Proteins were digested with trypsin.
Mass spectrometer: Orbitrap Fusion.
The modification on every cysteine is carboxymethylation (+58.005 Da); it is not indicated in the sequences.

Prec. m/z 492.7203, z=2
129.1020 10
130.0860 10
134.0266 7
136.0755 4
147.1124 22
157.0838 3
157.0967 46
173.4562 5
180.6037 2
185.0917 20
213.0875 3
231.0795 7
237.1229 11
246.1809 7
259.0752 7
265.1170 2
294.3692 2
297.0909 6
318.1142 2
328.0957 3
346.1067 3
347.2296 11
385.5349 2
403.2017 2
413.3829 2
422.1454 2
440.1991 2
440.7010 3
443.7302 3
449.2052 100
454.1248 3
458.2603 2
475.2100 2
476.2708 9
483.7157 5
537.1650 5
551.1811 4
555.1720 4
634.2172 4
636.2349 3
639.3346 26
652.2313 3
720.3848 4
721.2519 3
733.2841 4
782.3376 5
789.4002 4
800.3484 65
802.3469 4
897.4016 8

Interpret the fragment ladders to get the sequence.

Precursor m/z 492.7203, charge 2+, neutral mass 983.426 Da.

The y ions, taken from the C-terminus, build up from water plus a proton (19.018):
y1 147.1124: +128.0946 = K
y2 246.1809: +99.0685 = V
y3 347.2296: +101.0487 = T
y4 476.2708: +129.0412 = E
y5 639.3346: +163.0638 = Y
y6 800.3484: +161.0138 = C(+58.01)
y7 897.4016: +97.0532 = P
From: last y ion; to: whole peptide (MH+); difference: 87.03 = S

b ions in order from the N-terminus, measured from a proton (1.007):
b2 185.0917: +184.0844 = a gap, perhaps P + S
b3 346.1067: +161.0150 = C(+58.01)

The match is the peptide SPCYETVK. Its calculated mass is 983.427 Da.

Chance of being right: 99%
Fragment assignments:
129.1020 → y1-H2O
130.0860 → y1-NH3
136.0755 → imm. Y
147.1124 → y1
157.0967 → a2
185.0917 → b2
231.0795 → internal-PC-CO
246.1809 → y2
259.0752 → internal-PC
318.1142 → a3
328.0957 → b3-H2O
346.1067 → b3
347.2296 → y3
440.1991 → y7-H2O++
449.2052 → y7++
454.1248 → internal-CYE
458.2603 → y4-H2O
476.2708 → y4
483.7157 → p-H2O++
551.1811 → internal-PCYE
555.1720 → internal-CYET
639.3346 → y5
652.2313 → internal-PCYET
721.2519 → b6-H2O
782.3376 → y6-H2O
800.3484 → y6
897.4016 → y7